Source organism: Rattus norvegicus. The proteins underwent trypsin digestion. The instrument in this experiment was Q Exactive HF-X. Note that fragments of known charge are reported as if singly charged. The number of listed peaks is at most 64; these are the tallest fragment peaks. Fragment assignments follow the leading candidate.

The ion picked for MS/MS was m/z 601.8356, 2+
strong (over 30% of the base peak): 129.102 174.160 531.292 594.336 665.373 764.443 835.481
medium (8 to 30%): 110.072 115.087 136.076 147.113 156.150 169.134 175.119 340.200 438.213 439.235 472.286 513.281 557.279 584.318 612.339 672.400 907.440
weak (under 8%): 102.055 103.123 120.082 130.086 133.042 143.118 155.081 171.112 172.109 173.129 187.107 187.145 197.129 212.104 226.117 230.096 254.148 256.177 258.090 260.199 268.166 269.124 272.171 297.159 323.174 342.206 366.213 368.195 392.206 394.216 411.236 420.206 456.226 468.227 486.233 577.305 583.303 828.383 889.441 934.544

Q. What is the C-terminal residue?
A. It is arginine (R).

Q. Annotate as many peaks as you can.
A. 175.119: y1, 272.171: y2, 594.336: y5, 665.373: y6, 764.443: y7, 835.481: y8, 934.544: y9, 269.124: b4, 368.195: b5, 439.235: b6, 577.305: y5-NH3, 340.200: a5, 411.236: a6, 212.104: int GGP, 254.148: int GPV, 268.166: int PVA, 323.174: int PPQ

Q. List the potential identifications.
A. GGGPVAVAPPQPR
Confidence: 99%

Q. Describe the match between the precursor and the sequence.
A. The m/z should be 601.8357 in theory, so the error is -0.1 ppm.

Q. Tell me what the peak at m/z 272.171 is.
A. That peak, m/z 272.171, is y2: the last 2 residues (PR), charge 1+.

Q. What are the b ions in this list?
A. b4, b5 and b6.

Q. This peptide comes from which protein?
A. Phospholipid phosphatase-related protein type 3 (Plppr3, Q7TMB0), residues 524 to 536.